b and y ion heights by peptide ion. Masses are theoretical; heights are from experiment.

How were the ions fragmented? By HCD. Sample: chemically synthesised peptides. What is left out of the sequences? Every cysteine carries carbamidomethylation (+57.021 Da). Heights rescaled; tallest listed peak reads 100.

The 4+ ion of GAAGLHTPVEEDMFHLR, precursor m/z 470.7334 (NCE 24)
129.066 : 21 "b2", 175.119 : 2 "y1", 200.103 : 3 "b3", 213.135 : 2 "y3^2", 257.124 : 1 "b4", 286.669 : 3 "y4^2"
288.203 : 3 "y2", 304.661 : 1 "b7^2", 352.189 : 6 "y5^2", 353.188 : 1 "b8^2", 359.499 : 1 "y8^3", 409.703 : 3 "y6^2"
424.873 : 4 "y10^3", 425.262 : 7 "y3", 458.555 : 1 "y11^3", 474.224 : 4 "y7^2", 504.242 : 9 "y12^3", 507.267 : 1 "b6"
538.745 : 5 "y8^2", 541.936 : 3 "y13^3", 560.944 : 29 "y14^3", 572.330 : 10 "y4", 584.623 : 100 "y15^3", 588.279 : 2 "y9^2"
589.278 : 1 "b12^2", 608.302 : 1 "y16^3", 608.315 : 1 "b7", 636.806 : 14 "y10^2", 687.330 : 9 "y11^2", 703.371 : 4 "y5"
705.368 : 1 "b8", 755.859 : 3 "y12^2", 804.436 : 1 "b9", 812.401 : 1 "y13^2", 818.398 : 4 "y6", 840.912 : 1 "y14^2"
947.440 : 3 "y7", 1076.483 : 2 "y8", 1175.551 : 1 "y9", 1177.548 : 1 "b12", 1272.604 : 1 "y10"

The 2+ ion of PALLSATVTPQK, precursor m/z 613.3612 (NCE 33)
147.113 : 13 "y1", 169.097 : 100 "b2", 275.171 : 4 "y2", 282.181 : 95 "b3", 372.224 : 79 "y3", 395.265 : 13 "b4"
473.272 : 26 "y4", 482.297 : 4 "b5", 553.334 : 5 "b6", 572.340 : 8 "y5", 654.382 : 5 "b7", 673.388 : 15 "y6"
744.425 : 18 "y7", 831.457 : 61 "y8", 854.498 : 2 "b9", 944.541 : 35 "y9", 1057.625 : 22 "y10", 1128.662 : 13 "y11"

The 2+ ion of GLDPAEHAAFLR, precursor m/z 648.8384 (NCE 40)
171.113 : 64 "b2", 175.119 : 76 "y1", 286.140 : 23 "b3", 288.203 : 12 "y2", 357.706 : 59 "y6^2", 383.193 : 5 "b4"
422.227 : 15 "y7^2", 435.271 : 17 "y3", 454.230 : 3 "b5", 457.746 : 28 "y8^2", 563.786 : 5 "y10^2", 577.346 : 96 "y5"
583.272 : 3 "b6", 714.405 : 100 "y6", 720.331 : 3 "b7", 843.447 : 52 "y7", 914.484 : 41 "y8", 1011.537 : 69 "y9"
1126.564 : 8 "y10"

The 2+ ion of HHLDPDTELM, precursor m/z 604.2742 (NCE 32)
150.058 : 35 "y1", 263.142 : 28 "y2", 275.125 : 26 "b2", 358.162 : 6 "b6^2", 388.209 : 10 "b3", 408.685 : 15 "b7^2"
473.207 : 6 "b8^2", 503.236 : 58 "b4", 715.316 : 21 "b6", 816.363 : 16 "b7", 945.406 : 100 "b8", 1058.490 : 14 "b9"

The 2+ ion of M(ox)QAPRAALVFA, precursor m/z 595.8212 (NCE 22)
237.123 : 65 "y2", 276.101 : 7 "b2", 336.192 : 4 "y3", 347.138 : 5 "b3", 428.229 : 16 "b8^2", 477.763 : 56 "b9^2"
551.297 : 36 "b10^2", 742.366 : 3 "b7", 844.504 : 9 "y8", 855.451 : 25 "b8", 915.541 : 7 "y9", 954.519 : 100 "b9"

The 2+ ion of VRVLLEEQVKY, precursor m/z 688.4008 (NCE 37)
182.081 : 6 "y1", 256.177 : 10 "b2", 291.210 : 2 "b5^2", 310.176 : 51 "y2", 355.245 : 6 "b3", 355.732 : 4 "b6^2"
409.245 : 3 "y3", 420.253 : 5 "b7^2", 468.329 : 20 "b4", 484.282 : 1 "b8^2", 581.413 : 36 "b5", 666.346 : 1 "y5"
710.456 : 73 "b6", 839.499 : 100 "b7", 908.472 : 1 "y7", 967.557 : 100 "b8", 1066.625 : 20 "b9", 1194.720 : 2 "b10"

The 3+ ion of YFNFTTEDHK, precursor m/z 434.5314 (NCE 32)
142.589 : 4 "y2^2", 147.113 : 78 "y1", 200.103 : 3 "y3^2", 284.172 : 100 "y2", 311.139 : 38 "b2", 315.148 : 16 "y5^2"
365.672 : 4 "y6^2", 399.199 : 24 "y3", 425.182 : 66 "b3", 439.206 : 31 "y7^2", 496.228 : 8 "y8^2", 528.241 : 38 "y4"
569.762 : 3 "y9^2", 572.250 : 5 "b4", 629.289 : 90 "y5", 730.337 : 73 "y6", 877.405 : 45 "y7", 991.448 : 9 "y8"

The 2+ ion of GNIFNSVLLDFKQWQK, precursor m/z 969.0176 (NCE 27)
147.113 : 16 "y1", 172.072 : 23 "b2", 275.171 : 12 "y2", 285.156 : 36 "b3", 432.224 : 11 "b4", 461.251 : 19 "y3"
589.309 : 21 "y4", 633.299 : 9 "b6", 717.404 : 20 "y5", 732.367 : 12 "b7", 753.409 : 15 "y12^2", 826.943 : 36 "y13^2"
864.473 : 30 "y6", 883.485 : 21 "y14^2", 895.965 : 13 "b15^2", 958.536 : 12 "b9", 979.500 : 56 "y7", 1092.584 : 53 "y8"
1205.668 : 100 "y9", 1304.736 : 31 "y10", 1391.768 : 40 "y11", 1505.811 : 34 "y12", 1652.880 : 20 "y13", 1662.864 : 12 "b14"

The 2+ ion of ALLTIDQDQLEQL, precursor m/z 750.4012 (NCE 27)
132.102 : 17 "y1", 185.128 : 62 "b2", 260.160 : 100 "y2", 298.213 : 42 "b3", 389.203 : 20 "y3", 399.260 : 56 "b4"
502.287 : 10 "y4", 512.344 : 25 "b5", 627.371 : 15 "b6", 630.346 : 6 "y5", 745.373 : 4 "y6", 755.430 : 11 "b7"
870.457 : 16 "b8", 873.431 : 5 "y7", 988.458 : 10 "y8", 998.515 : 55 "b9", 1101.542 : 5 "y9", 1111.599 : 40 "b10"
1202.590 : 8 "y10", 1240.642 : 27 "b11", 1368.701 : 4 "b12"

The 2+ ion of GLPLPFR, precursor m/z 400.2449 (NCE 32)
171.113 : 5 "b2", 175.119 : 12 "y1", 266.666 : 1 "y4^2", 268.166 : 1 "b3", 315.192 : 7 "y5^2", 322.187 : 2 "y2"
419.240 : 100 "y3", 532.324 : 13 "y4", 629.377 : 45 "y5"